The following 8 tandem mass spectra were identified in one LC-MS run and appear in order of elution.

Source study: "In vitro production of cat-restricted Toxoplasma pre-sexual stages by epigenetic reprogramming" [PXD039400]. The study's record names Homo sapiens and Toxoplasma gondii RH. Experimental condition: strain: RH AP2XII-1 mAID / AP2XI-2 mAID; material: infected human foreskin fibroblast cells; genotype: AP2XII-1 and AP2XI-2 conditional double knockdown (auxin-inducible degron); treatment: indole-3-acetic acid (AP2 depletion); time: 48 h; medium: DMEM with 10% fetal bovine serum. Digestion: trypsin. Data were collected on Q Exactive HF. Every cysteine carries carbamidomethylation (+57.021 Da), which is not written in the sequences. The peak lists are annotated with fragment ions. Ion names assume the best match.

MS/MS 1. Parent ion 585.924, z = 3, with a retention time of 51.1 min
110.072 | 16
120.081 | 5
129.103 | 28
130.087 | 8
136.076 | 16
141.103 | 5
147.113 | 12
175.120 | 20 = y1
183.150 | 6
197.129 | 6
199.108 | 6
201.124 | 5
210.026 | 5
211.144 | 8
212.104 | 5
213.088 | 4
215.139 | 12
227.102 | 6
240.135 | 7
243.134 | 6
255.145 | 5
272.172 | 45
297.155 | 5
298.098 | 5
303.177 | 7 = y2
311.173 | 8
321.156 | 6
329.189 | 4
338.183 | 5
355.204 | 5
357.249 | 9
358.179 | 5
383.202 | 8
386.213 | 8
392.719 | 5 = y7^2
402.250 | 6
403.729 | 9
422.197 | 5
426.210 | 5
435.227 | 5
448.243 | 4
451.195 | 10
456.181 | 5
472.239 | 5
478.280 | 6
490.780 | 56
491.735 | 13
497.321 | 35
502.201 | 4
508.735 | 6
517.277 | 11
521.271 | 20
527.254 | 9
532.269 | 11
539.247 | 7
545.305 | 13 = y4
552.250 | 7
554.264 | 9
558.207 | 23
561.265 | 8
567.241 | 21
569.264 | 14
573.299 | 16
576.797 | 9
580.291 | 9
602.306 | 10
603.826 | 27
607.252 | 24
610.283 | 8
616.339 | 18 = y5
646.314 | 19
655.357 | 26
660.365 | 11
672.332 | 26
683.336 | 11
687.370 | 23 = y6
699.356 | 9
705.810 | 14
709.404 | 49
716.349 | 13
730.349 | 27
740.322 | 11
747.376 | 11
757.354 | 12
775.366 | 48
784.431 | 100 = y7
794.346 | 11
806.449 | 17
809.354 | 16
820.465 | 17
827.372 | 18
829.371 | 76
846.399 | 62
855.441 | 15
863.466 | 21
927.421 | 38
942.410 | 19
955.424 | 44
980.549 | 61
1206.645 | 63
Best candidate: SDEM[Oxidation]ASM[Oxidation]STPAAELQR - 0.90
Elemental formula: C68H114N20O30S2
Calculated monoisotopic mass: 1754.7451 Da
Cleavages seen: 6 of 15
Protein match: Serine protease inhibitor, putative (BN1205_005670, B6KGP8)
Species: Toxoplasma gondii

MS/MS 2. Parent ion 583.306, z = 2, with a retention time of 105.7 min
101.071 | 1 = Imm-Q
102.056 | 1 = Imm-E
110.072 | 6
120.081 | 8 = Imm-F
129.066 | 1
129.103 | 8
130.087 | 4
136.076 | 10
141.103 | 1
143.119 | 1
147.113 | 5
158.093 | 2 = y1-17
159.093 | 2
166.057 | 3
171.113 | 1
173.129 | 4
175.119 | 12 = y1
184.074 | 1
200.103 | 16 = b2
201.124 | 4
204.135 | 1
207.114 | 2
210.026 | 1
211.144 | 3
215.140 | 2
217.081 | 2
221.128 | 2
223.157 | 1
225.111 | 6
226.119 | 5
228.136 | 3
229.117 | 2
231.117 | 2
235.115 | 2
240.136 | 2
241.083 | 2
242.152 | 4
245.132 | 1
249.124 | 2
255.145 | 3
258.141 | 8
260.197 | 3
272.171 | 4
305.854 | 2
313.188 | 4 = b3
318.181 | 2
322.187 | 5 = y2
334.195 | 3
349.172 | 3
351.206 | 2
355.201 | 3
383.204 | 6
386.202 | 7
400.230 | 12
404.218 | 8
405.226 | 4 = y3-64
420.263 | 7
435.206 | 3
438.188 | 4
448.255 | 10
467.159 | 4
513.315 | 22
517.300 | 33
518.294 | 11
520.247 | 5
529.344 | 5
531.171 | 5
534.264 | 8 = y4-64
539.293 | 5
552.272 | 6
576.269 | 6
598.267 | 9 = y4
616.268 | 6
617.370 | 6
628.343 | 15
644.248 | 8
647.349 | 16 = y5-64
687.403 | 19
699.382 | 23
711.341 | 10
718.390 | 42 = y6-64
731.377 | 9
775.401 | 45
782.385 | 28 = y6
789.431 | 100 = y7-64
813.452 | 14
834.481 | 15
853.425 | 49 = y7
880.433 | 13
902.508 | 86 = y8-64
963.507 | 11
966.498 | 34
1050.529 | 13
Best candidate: AQIAALEM[Oxidation]FR - 0.99
Elemental formula: C51H84N14O15S
Calculated monoisotopic mass: 1164.5961 Da
Cleavages seen: 6 of 9
Protein match: Elongation factor Tu (BN1205_072470, B9PLT1)
Species: Toxoplasma gondii

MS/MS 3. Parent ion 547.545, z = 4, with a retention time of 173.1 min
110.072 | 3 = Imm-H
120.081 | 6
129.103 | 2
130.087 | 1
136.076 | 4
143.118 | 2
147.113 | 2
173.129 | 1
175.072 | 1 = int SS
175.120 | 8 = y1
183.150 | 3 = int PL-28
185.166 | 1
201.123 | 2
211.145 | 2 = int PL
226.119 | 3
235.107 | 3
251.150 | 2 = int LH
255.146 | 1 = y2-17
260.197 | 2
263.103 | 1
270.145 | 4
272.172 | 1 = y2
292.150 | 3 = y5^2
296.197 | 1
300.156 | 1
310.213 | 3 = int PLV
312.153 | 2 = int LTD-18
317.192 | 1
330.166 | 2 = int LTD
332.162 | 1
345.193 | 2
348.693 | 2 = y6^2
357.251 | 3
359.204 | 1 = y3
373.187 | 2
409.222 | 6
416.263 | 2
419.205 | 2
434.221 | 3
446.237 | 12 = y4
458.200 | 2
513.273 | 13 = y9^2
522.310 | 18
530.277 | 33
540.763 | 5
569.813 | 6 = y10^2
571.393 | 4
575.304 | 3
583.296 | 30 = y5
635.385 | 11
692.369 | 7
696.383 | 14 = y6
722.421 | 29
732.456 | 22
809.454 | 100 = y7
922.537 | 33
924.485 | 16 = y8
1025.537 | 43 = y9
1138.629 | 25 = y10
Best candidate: GATQSSHAPLVLTDLLHSSPR - 0.99
Elemental formula: C94H155N29O31
Calculated monoisotopic mass: 2186.1444 Da
Cleavages seen: 10 of 20
Protein match: Uncharacterized protein (BN1205_035210, V5B4Q4)
Species: Toxoplasma gondii

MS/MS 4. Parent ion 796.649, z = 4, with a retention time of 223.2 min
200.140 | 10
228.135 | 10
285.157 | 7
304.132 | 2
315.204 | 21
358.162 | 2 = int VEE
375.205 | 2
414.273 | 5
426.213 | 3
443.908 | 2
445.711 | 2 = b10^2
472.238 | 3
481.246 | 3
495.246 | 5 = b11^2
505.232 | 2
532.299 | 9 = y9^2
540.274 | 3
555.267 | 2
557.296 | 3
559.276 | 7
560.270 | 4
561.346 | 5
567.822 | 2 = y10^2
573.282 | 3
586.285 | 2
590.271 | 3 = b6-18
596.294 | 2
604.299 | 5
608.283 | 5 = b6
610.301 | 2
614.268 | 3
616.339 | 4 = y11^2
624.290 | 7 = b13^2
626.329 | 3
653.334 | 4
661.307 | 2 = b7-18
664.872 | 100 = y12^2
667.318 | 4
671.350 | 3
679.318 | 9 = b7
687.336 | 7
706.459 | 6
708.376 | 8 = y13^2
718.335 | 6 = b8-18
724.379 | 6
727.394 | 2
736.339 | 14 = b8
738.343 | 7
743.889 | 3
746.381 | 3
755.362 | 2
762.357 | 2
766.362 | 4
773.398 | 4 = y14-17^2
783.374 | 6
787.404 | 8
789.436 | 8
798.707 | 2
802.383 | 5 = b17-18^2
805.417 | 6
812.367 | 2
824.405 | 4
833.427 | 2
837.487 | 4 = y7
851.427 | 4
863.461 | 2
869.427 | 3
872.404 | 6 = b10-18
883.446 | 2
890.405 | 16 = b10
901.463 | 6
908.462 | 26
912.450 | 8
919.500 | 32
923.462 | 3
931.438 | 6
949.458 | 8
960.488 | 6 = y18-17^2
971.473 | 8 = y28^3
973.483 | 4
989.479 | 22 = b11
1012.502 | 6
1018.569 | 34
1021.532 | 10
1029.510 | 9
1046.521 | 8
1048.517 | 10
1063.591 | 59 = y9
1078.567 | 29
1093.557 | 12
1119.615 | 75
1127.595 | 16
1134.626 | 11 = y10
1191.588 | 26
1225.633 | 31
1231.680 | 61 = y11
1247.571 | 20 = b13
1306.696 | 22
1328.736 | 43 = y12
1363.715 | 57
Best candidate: EAAHAQAGPGVEELSSSFSPPAPEVLEHALR - 0.90
Elemental formula: C139H215N39O47
Calculated monoisotopic mass: 3182.5633 Da
Cleavages seen: 13 of 30
Protein match: Transportin-3 (BN1205_081450, V4ZEH7)
Species: Toxoplasma gondii

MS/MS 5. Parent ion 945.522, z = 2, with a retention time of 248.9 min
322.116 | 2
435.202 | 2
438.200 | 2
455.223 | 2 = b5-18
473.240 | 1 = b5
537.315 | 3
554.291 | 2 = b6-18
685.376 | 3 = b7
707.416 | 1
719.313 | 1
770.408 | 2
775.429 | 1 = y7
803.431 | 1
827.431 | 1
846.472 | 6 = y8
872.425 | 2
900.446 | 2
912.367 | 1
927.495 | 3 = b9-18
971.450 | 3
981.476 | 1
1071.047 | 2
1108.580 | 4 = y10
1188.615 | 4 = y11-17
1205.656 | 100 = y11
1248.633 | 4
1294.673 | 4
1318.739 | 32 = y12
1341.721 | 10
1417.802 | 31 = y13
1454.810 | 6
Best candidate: QASSVVLPYVASVAETIR - 0.90
Elemental formula: C84H140N22O27
Calculated monoisotopic mass: 1889.0258 Da
Cleavages seen: 6 of 17
Protein match: Bacterial alpha-2-macroglobulin MG10 domain-containing protein (BN1205_038390, B9QNR2)
Species: Toxoplasma gondii

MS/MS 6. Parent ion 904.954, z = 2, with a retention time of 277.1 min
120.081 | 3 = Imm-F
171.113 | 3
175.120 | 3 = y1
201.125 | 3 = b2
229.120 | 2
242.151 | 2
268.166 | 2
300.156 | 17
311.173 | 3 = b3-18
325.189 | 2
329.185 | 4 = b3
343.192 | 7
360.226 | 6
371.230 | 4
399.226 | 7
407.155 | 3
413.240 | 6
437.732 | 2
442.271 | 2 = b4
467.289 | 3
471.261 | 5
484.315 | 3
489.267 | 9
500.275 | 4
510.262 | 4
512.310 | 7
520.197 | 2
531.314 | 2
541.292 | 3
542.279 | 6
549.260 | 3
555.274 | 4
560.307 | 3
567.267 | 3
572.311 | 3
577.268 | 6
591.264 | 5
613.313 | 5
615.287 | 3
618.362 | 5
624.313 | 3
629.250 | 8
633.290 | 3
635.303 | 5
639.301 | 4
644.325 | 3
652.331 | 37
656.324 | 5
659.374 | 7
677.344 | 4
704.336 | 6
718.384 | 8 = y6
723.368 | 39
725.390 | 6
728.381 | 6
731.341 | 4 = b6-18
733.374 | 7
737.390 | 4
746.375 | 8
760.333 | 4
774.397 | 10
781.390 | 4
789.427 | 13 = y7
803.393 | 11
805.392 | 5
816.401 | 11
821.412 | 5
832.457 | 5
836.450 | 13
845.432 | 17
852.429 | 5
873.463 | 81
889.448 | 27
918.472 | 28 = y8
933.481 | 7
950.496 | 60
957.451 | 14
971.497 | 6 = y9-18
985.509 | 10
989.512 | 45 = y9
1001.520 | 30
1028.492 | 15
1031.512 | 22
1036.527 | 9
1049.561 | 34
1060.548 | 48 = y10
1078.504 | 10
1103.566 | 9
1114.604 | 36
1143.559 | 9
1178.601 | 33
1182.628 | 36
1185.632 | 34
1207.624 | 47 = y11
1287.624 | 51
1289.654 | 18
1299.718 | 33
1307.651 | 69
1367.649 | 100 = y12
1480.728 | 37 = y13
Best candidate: LSQICFAAEAAEMIVR - 0.90
Elemental formula: C78H129N21O24S2
Calculated monoisotopic mass: 1807.8961 Da
Cleavages seen: 10 of 15
Protein match: CCT-beta (BN1205_103530, A0A125YLE5)
Species: Toxoplasma gondii

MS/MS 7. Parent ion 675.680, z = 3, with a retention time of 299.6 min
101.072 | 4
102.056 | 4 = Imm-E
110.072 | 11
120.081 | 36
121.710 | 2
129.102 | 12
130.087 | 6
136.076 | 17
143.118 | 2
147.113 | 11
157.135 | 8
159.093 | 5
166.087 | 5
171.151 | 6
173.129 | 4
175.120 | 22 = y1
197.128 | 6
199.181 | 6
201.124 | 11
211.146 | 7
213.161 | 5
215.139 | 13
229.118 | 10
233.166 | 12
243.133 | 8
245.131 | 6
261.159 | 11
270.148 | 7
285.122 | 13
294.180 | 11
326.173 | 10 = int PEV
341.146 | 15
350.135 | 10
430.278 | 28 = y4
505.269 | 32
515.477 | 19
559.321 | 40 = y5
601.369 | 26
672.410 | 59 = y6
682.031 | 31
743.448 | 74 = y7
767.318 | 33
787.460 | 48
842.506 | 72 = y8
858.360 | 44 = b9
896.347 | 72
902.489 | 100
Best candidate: DGEEGDALAPEVVALEAALR - 0.90
Elemental formula: C86H141N23O33
Calculated monoisotopic mass: 2024.0062 Da
Cleavages seen: 7 of 19
Protein match: Transcription factor/nuclear export subunit 2 (BN1205_018210, V4Z7M7)
Species: Toxoplasma gondii

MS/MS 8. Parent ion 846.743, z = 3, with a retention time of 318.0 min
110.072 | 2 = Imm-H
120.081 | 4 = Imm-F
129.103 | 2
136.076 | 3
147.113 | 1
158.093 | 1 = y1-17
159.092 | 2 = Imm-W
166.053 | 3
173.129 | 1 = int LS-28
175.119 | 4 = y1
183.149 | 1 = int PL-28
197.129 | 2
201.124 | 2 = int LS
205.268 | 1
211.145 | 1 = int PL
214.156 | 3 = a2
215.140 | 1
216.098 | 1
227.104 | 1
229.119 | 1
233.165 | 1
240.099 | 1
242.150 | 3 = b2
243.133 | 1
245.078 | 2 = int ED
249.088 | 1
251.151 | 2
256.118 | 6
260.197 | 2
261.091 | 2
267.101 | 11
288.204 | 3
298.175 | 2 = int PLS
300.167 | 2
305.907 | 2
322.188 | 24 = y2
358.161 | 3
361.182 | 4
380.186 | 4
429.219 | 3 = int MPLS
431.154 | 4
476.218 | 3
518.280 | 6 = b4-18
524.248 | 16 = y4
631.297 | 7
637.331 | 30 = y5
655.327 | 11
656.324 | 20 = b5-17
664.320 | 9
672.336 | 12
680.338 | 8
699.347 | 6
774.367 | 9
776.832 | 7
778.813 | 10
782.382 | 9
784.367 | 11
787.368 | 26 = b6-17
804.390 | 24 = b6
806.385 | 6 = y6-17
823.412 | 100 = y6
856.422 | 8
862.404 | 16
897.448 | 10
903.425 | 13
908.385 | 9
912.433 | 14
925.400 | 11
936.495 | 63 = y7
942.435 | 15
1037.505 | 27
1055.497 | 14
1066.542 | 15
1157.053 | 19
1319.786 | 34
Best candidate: QIFFHMPLSEDEQLWLSDFR - 0.90
Elemental formula: C118H168N28O33S
Calculated monoisotopic mass: 2537.2049 Da
Cleavages seen: 8 of 19